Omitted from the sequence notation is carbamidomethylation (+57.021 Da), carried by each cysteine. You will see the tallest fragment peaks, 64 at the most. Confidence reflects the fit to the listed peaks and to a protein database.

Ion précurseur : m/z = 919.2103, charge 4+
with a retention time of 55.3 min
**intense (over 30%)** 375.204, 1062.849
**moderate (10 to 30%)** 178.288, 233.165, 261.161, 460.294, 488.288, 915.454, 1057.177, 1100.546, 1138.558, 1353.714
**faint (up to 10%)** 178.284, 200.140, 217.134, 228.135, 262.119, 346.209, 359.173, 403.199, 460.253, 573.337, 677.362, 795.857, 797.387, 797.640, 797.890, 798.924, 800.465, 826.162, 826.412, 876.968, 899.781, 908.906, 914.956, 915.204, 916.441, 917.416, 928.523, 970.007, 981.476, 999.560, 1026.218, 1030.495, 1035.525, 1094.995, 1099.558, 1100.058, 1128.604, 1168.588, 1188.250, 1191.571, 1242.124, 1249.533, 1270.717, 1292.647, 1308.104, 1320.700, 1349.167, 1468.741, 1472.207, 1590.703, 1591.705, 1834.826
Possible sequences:
#1 LFNLPFNMNTFHQMWGVKDPQEAQNIINAQK, 99%
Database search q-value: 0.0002 | Protein match: UDP-galactopyranose mutase (glf, P37747) | Location: 90-120 | Precursor neutral mass: 3672.812 Da
Interpreted peaks: 200.14 internal-NL-CO | 228.14 internal-NL | 233.17 a2 | 261.16 b2 | 262.12 internal-FN | 346.21 y3 | 359.17 internal-PFN | 375.20 b3 | 460.25 y4 | 460.29 a4 | 488.29 b4 | 573.34 y5 | 677.36 y12²⁺ | 798.92 y14²⁺ | 800.47 y7 | 876.97 y16²⁺ | 899.78 y23³⁺ | 914.96 prec-NH3⁴⁺ | 915.20 prec-NH3⁴⁺ 13C | 915.45 prec-NH3⁴⁺ 13C2 | 928.52 y8 | 970.01 y17²⁺ | 981.48 y25³⁺ | 999.56 y9 | 1030.50 y26³⁺ | 1035.53 y18²⁺ | 1062.85 y27³⁺ | 1099.56 y19²⁺ | 1100.06 y19²⁺ 13C | 1100.55 y28³⁺ | 1128.60 y10 | 1138.56 y29³⁺ | 1349.17 y23²⁺ | 1353.71 y12 | 1468.74 y13

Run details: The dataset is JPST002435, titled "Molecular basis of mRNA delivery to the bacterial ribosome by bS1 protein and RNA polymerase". Sample origin: Escherichia coli. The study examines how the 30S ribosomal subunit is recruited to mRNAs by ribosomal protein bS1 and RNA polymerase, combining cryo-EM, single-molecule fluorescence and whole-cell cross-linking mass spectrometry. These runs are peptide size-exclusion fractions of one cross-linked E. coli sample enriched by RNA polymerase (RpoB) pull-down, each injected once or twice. Recorded for this sample: fraction: peptide SEC fraction 6. Digestion: trypsin. Measured on Orbitrap Fusion Lumos (HCD).